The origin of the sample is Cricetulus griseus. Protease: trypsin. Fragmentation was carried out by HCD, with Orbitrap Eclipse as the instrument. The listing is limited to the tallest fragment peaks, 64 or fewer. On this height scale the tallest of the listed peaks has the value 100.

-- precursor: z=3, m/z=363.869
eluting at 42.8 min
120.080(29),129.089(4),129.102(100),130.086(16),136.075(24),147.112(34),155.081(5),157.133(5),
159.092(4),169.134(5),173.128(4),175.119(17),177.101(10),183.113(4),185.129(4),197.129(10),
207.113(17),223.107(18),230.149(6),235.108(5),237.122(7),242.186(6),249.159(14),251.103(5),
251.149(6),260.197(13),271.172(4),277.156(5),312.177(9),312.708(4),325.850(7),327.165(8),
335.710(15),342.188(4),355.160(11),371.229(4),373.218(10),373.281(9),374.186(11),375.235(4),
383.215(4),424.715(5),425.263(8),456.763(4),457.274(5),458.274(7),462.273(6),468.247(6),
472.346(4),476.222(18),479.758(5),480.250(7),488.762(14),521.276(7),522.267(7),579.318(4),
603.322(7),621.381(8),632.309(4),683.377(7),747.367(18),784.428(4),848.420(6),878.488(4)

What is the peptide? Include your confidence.
LKTPEM(ox)NIK (near certain, 99%)

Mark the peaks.
y1-18 129.102; y1-17 130.086; y1 147.112; b2 242.186; y2 260.197; y6-64^2 342.188; y6^2 374.186; y7^2 424.715; y8-64^2 456.763; y4-64 457.274; y8-18^2 479.758; y8-17^2 480.250; y8^2 488.762; y4 521.276; y5-18 632.309; y6-64 683.377; y6 747.367; y7 848.420